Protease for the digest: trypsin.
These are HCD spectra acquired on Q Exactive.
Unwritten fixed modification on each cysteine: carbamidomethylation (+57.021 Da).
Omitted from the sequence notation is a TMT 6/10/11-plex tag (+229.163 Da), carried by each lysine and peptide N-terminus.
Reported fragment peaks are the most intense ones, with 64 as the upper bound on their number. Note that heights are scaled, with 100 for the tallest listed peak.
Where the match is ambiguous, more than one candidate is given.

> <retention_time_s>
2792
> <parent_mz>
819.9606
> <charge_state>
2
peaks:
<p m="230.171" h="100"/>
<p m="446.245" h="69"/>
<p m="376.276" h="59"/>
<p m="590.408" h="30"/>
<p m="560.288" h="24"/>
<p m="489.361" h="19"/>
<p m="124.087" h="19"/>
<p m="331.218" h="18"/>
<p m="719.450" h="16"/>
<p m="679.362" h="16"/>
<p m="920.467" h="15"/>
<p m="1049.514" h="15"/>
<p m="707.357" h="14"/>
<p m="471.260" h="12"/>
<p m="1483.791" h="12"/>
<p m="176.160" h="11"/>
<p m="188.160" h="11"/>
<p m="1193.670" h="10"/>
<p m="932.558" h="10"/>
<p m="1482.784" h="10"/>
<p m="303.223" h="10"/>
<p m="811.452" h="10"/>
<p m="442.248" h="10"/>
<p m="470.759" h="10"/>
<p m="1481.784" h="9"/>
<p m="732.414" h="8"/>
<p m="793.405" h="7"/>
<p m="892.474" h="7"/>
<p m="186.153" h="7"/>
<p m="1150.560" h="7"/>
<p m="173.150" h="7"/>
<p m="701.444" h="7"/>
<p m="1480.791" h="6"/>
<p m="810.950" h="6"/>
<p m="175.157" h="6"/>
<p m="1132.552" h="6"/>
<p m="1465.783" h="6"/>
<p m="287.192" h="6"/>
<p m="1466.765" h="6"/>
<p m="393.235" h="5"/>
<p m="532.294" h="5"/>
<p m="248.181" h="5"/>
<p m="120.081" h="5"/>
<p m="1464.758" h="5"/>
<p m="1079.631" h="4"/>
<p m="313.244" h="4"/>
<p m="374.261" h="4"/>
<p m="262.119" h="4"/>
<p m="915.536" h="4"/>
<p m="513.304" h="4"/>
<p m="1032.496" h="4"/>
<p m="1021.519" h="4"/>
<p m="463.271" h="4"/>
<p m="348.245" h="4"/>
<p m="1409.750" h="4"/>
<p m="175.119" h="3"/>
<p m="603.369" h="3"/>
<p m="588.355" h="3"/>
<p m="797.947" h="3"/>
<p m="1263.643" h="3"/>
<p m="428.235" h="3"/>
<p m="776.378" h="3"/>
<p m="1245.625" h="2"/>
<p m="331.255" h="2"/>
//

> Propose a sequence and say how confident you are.
TN[+0.9840]NFNVETLK
Posterior probability: 99%

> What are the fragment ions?
230.171 = whole tag, 446.245 = b2, 376.276 = y1, 590.408 = y3, 560.288 = b3, 489.361 = y2, 331.218 = b1, 719.450 = y4, 679.362 = a4, 920.467 = b6, 1049.514 = b7, 707.357 = b4, 1193.670 = y8, 932.558 = y6, 303.223 = a1, 811.452 = p-NH3²⁺, 892.474 = a6, 1150.560 = b8, 701.444 = y4-H2O, 810.950 = p-H2O²⁺, 1132.552 = b8-H2O, 532.294 = a3, 120.081 = immonium F, 1079.631 = y7, 262.119 = int(NF), 915.536 = y6-NH3, 1021.519 = a7, 1263.643 = b9, 428.235 = b2-H2O, 1245.625 = b9-H2O

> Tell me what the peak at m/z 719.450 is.
The peak at m/z 719.450 is the ion y4, which here means the last 4 residues (ETLK), charge 1+.